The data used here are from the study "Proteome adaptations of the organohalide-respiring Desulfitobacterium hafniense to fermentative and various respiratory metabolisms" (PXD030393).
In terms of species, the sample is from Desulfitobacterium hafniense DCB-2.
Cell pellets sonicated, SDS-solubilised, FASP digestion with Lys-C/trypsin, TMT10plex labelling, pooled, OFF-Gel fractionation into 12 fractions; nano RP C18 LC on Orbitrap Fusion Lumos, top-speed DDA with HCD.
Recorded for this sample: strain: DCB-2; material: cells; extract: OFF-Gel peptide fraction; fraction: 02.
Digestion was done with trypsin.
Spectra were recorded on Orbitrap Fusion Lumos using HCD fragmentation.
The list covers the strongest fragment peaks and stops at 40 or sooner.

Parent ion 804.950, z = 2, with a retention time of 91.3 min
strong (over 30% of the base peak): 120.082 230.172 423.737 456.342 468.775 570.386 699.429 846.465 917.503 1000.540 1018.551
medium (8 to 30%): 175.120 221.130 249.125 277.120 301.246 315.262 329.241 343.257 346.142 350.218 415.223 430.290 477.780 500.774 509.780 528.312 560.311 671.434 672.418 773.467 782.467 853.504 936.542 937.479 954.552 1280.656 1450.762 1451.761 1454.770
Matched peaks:
- y1, 175.120
- y8, 937.479
- y11, 1280.656
- b1, 329.241
- b2, 430.290
- b4, 672.418
- b5, 773.467
- a1, 301.246
- immonium F, 120.082
- cleaved tag, 230.172
Peptide call: [+229.1629]-VTIETLNTGFER
Reliability: fairly high
Chemical formula: C68[13C]4H118N17[15N]O23
Calculated monoisotopic mass: 1607.8722 Da
Explained intensity: 23%
Bond coverage: 5 of 11
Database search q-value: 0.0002
From protein: Acyl-ACP thioesterase (Dhaf_3168, B8G1D8)
Organism: Desulfitobacterium hafniense
Residues whose order the peaks leave open: I3-E4, L6-E11